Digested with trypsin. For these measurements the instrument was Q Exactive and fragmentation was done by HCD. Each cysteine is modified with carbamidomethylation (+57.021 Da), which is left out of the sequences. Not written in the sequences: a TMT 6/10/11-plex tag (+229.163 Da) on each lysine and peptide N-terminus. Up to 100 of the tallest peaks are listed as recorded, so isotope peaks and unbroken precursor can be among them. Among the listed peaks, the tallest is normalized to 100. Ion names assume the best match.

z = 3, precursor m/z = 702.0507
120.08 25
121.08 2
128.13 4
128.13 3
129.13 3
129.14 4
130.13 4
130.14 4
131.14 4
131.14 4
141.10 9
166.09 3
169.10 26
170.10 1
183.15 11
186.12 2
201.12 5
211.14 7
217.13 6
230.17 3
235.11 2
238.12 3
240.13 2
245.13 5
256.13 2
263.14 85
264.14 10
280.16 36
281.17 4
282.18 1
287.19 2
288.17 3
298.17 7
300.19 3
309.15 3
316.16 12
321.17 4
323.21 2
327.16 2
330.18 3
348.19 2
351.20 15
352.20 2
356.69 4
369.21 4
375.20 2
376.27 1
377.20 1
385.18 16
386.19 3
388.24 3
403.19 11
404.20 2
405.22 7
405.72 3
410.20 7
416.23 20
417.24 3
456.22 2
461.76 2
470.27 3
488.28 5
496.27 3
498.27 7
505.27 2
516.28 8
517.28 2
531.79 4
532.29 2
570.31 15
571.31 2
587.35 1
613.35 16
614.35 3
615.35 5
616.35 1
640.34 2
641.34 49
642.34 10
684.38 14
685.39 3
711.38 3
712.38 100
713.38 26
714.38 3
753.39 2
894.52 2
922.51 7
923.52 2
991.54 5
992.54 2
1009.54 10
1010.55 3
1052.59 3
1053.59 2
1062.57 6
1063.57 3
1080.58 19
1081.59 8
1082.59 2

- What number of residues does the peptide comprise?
  19 amino acid residues.

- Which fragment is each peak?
  166.09 = y1+ +F, 263.14 = y2+ +P, 410.20 = y3+ +F, 287.19 = b1+ +G, 416.23 = b2+ +E, 570.31 = b4+ +PG, 641.34 = b5+ +A, 712.38 = b6+ +A, 922.51 = b8+ +PL, 1009.54 = b9+ +S, 1080.58 = b10+ +A, 245.13 = y2-H2O+, 991.54 = b9-H2O+, 1062.57 = b10-H2O+, 388.24 = a2+, 613.35 = a5+, 684.38 = a6+, 894.52 = a8+, 1052.59 = a10+, 141.10 = int AP-CO, 169.10 = int AP, 183.15 = int PL-CO, 201.12 = int LS, 211.14 = int PL, 235.11 = int FS, 238.12 = int SAP-H2O, 240.13 = int AAP, 256.13 = int SAP, 280.16 = int PLS-H2O, 282.18 = int APL, 298.17 = int PLS, 300.19 = int SLV, 316.16 = int PAF, 327.16 = int SAPA, 330.18 = int FSL-H2O, 348.19 = int FSL, 369.21 = int APLS, 403.19 = int PAFS, 516.28 = int PAFSL, 615.35 = int PAFSLV, 120.08 = imm F, 230.17 = tag ion, 128.13 = reporter, 128.13 = reporter, 129.13 = reporter, 129.14 = reporter, 130.13 = reporter, 130.14 = reporter, 131.14 = reporter, 131.14 = reporter, 121.08 = imm F M+1, 170.10 = int AP M+1, 264.14 = y2+ M+1, 281.17 = int PLS-H2O M+1, 404.20 = int PAFS M+1, 417.24 = b2+ M+1, 517.28 = int PAFSL M+1, 571.31 = b4+ M+1, 614.35 = a5+ M+1, 616.35 = int PAFSLV M+1, 642.34 = b5+ M+1, 685.39 = a6+ M+1, 713.38 = b6+ M+1, 714.38 = b6+ M+2, 923.52 = b8+ M+1, 992.54 = b9-H2O+ M+1, 1010.55 = b9+ M+1, 1053.59 = a10+ M+1, 1063.57 = b10-H2O+ M+1, 1081.59 = b10+ M+1, 1082.59 = b10+ M+2

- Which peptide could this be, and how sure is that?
  GEPGAAPLSAPAFSLVFPF (very strong)

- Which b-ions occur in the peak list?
  b1, b2, b4, b5, b6, b8, b9 and b10.